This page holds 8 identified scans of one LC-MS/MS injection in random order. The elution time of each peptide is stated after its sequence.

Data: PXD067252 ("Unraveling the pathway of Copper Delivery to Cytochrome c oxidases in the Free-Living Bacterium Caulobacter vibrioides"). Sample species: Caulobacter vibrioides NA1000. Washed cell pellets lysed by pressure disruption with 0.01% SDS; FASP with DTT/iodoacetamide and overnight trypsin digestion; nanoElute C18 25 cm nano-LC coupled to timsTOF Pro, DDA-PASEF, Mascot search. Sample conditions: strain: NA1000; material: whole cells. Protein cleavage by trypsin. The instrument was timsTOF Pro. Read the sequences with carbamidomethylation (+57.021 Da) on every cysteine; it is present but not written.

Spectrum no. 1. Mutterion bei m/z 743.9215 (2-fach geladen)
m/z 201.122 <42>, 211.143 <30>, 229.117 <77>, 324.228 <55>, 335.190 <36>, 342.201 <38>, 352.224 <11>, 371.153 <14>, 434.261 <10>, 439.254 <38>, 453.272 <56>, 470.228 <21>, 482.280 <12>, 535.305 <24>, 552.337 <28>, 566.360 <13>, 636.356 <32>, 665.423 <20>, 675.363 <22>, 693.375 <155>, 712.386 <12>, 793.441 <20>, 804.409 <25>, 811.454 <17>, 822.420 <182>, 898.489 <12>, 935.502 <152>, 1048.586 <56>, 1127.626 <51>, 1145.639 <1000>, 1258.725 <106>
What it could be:
#1 DLLPLIEGTTVSTK: 0.99
Peak annotations: a2 201.122; int(LP) 211.143; b2 229.117; int(LLP) 324.228; y3 335.190; b3 342.201; y4 434.261; b4 439.254; int(PLIE) 453.272; y5 535.305; b5 552.337; y6 636.356; b6 665.423; y7-H2O 675.363; y7 693.375; y8-H2O 804.409; y8 822.420; y9 935.502; y10 1048.586; y11-H2O 1127.626; y11 1145.639; y12 1258.725
RT: 43.1 min

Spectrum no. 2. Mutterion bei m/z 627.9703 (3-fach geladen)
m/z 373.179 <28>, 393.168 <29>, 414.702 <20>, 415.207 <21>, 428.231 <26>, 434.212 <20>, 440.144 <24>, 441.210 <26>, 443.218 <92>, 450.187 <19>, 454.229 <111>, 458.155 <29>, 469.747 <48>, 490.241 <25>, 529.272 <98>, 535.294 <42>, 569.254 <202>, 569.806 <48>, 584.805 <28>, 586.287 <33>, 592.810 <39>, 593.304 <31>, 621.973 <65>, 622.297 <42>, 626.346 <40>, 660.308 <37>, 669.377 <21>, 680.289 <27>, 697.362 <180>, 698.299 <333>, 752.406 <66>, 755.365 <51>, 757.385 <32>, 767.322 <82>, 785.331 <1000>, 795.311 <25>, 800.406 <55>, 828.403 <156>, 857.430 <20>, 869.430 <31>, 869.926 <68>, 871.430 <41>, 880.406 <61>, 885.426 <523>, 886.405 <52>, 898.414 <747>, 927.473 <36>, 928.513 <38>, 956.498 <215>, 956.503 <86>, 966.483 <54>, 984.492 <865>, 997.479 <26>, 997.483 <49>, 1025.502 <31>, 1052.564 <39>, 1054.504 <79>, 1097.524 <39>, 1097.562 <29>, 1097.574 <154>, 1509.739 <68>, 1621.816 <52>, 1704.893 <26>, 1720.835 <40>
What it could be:
#1 GSDLRPAMGVLSEDGSYK: 0.99
Peak annotations: y7 2+ 393.168; b8 2+ 414.702; b8 2+ M+1 415.207; b9-H2O 2+ 434.212; b9 2+ 443.218; y4 454.229; y9-H2O 2+ 490.241; b5 529.272; y5 569.254; b12 2+ 592.810; prec-H2O 3+ 621.973; prec-NH3 3+ 622.297; y6-H2O 680.289; b7 697.362; y6 698.299; y14 2+ 755.365; y7-H2O 767.322; y7 785.331; a8 800.406; b8 828.403; a9 857.430; y16 2+ 869.430; y8-H2O 880.406; b9 885.426; y8 898.414; a10 956.498; b10-H2O 966.483; b10 984.492; y9 997.483; y10 1054.504; b11 1097.574; y14 1509.739; y16-NH3 1720.835
RT: 33.2 min

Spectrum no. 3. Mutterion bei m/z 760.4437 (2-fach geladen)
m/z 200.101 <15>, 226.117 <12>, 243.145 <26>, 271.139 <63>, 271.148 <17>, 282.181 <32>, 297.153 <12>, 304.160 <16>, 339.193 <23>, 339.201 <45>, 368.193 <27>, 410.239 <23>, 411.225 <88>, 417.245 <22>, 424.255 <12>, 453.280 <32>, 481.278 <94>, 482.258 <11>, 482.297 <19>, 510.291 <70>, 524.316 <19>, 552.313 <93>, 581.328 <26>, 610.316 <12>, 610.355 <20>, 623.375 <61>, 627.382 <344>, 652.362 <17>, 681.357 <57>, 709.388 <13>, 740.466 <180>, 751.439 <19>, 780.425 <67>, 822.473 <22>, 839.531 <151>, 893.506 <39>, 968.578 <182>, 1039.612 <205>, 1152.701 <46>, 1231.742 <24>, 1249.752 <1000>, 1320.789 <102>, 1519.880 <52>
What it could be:
#1 GAAAPLAEVLPILER: 0.99
Peak annotations: b3 200.101; a4 243.145; b4 271.139; int(APL) 282.181; y2 304.160; b5 368.193; int(PLAE) 411.225; y3 417.245; a6 453.280; b6 481.278; int(PLAEV) 510.291; a7 524.316; b7 552.313; y5-NH3 610.355; int(PLAEVL) 623.375; y5 627.382; b8 681.357; y6 740.466; prec-H2O 2+ 751.439; b9 780.425; y7 839.531; b10 893.506; y8 968.578; y9 1039.612; y10 1152.701; y11-H2O 1231.742; y11 1249.752; y12 1320.789; prec 1519.880
RT: 45.7 min

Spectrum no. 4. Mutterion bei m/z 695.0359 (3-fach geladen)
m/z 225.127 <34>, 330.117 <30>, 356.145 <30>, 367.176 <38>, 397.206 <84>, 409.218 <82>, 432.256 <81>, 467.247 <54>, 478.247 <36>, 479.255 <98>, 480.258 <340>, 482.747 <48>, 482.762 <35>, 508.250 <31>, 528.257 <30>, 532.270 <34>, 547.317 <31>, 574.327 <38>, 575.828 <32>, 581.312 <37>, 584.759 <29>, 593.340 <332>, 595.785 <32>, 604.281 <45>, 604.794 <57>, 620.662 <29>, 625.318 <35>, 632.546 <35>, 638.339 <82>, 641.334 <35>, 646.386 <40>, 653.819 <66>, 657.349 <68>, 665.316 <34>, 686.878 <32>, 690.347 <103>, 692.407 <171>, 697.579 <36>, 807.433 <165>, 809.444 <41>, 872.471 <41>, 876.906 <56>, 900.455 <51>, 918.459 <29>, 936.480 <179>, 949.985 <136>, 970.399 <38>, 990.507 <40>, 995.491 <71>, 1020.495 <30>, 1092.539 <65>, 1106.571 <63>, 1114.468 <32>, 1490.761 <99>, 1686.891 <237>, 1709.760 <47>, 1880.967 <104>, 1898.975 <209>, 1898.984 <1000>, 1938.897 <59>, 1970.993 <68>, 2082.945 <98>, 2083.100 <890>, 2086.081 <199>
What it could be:
#1 LAPDHKFPAGLEDVLAAYR: 0.99
Peak annotations: b4 397.206; y3 409.218; y4 480.258; int(DHKF) 528.257; y5 593.340; y6 692.407; y7 807.433; y8-H2O 918.459; y8 936.480; y17 2+ 949.985; y10 1106.571; b14 1490.761; y15 1686.891; y17-H2O 1880.967; y17 1898.975; prec 2083.100
RT: 40.8 min

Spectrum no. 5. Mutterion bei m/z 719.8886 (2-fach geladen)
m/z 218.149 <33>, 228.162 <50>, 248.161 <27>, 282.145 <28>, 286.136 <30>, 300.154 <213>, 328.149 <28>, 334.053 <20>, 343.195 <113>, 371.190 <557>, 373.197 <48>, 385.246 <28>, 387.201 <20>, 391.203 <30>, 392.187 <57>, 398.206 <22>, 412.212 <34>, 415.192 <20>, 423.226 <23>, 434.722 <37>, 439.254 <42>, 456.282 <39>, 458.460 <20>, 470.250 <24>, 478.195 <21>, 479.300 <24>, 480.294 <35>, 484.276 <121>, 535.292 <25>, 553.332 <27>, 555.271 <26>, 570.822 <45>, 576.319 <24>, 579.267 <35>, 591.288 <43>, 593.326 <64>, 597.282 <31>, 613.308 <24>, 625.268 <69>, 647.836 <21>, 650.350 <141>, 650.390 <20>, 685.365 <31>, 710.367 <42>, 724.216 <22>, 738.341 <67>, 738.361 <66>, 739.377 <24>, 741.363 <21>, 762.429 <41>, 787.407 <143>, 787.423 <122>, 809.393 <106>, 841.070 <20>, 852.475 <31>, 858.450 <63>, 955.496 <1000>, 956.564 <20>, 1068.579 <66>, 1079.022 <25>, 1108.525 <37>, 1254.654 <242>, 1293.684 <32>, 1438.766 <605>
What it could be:
#1 AIDALPAHGDFIAK: 0.99
Peak annotations: y2 218.149; b3-H2O 282.145; b3 300.154; a4 343.195; b4 371.190; a5 456.282; b5 484.276; y5 593.326; int(PAHGDF) 625.268; y6 650.350; y7 787.407; y8 858.450; y9 955.496; y10 1068.579; b11 1108.525; y12 1254.654; prec 1438.766
RT: 33.1 min

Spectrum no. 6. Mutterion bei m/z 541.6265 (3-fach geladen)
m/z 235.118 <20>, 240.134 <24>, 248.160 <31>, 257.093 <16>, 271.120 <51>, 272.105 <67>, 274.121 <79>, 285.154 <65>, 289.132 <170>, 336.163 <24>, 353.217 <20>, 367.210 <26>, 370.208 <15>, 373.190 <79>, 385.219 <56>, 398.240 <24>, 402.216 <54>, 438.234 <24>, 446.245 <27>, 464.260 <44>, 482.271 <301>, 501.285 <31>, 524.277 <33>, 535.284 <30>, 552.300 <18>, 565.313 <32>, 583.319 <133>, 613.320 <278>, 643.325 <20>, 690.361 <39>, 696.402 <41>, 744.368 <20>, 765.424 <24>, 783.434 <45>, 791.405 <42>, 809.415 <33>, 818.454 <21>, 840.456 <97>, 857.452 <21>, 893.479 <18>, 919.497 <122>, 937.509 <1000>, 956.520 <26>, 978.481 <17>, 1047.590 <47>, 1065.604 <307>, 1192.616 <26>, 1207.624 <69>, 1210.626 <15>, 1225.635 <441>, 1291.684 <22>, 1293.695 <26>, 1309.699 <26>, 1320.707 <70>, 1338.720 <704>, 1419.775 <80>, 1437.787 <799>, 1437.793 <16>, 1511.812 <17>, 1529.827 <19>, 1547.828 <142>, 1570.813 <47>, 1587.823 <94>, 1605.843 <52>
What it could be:
#1 GQVLCKPGSITPHTK: 0.99
Peak annotations: int(PH) 235.118; y2 248.160; int(LC) 274.121; b3 285.154; int(CK) 289.132; y3-H2O 367.210; int(KPGS) 370.208; int(VLC) 373.190; y3 385.219; b4 398.240; int(LCK) 402.216; y4-H2O 464.260; y4 482.271; int(VLCK) 501.285; y5-H2O 565.313; y5 583.319; y11 2+ 613.320; y6 696.402; y7-H2O 765.424; y7 783.434; y9-H2O 919.497; y9 937.509; y10-H2O 1047.590; y10 1065.604; y11-H2O 1207.624; y11 1225.635; y12-H2O 1320.707; y12 1338.720; y13-H2O 1419.775; y13 1437.787; y14-H2O 1547.828
RT: 20.5 min

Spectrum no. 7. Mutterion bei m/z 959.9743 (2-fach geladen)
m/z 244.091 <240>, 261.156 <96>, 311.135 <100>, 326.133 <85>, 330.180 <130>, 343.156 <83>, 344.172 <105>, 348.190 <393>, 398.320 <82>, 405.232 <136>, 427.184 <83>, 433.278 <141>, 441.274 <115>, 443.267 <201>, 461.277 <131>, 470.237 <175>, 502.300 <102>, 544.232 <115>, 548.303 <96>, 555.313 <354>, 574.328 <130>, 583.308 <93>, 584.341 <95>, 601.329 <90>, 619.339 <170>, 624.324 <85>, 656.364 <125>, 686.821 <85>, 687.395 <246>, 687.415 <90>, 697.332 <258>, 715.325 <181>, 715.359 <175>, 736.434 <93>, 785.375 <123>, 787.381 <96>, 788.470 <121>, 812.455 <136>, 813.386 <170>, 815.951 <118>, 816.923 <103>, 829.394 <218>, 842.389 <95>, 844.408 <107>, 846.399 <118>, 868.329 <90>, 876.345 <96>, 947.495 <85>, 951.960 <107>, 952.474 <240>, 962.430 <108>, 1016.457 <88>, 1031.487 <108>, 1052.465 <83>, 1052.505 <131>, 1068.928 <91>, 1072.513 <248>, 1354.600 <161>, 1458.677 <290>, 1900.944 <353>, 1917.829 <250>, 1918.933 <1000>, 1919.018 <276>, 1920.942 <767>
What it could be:
#1 FLSISANNLDEFYMVR: 0.99
Peak annotations: b2 261.156; b3-H2O 330.180; b3 348.190; y3 405.232; a4 433.278; b4-H2O 443.267; b4 461.277; b5 548.303; b6-H2O 601.329; b6 619.339; y5 715.359; y6 844.408; y8 1072.513; y11-NH3 1354.600; y12 1458.677; prec 1918.933
RT: 45.2 min

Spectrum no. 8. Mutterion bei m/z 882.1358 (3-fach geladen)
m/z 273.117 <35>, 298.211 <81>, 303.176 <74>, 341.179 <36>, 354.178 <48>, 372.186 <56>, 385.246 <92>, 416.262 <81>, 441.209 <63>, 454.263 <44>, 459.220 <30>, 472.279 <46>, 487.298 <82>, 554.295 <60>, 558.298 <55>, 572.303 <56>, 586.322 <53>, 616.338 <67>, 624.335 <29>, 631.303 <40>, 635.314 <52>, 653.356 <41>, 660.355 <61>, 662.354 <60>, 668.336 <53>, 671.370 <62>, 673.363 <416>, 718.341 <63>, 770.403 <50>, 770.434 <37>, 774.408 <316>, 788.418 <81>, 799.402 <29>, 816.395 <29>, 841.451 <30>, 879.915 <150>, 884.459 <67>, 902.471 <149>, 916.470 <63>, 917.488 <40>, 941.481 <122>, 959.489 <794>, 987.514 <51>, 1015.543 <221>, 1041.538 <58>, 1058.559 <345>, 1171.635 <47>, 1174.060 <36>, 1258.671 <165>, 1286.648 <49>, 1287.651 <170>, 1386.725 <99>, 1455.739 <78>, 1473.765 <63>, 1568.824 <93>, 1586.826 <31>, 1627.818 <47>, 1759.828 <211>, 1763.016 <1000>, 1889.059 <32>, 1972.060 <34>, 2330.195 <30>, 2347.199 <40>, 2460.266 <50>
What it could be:
#1 ALISSSTQQVSQGVSLVGQTGEALQR: 0.99
Peak annotations: int(SQG) 273.117; b3 298.211; y2 303.176; int(VSQG) 372.186; b4 385.246; y3 416.262; b5-H2O 454.263; b5 472.279; y4 487.298; y11 2+ 586.322; y5 616.338; b7 660.355; y6 673.363; b8-H2O 770.403; y7 774.408; b8 788.418; y8-H2O 884.459; y8 902.471; b9 916.470; y9-H2O 941.481; y9 959.489; b10 1015.543; y10-NH3 1041.538; y10 1058.559; y11 1171.635; y12 1258.671; b13 1287.651; b14 1386.725; b15-H2O 1455.739; b15 1473.765; b16-H2O 1568.824; b16 1586.826; b20 1972.060; y23-NH3 2330.195; y23 2347.199; y24 2460.266
RT: 38.8 min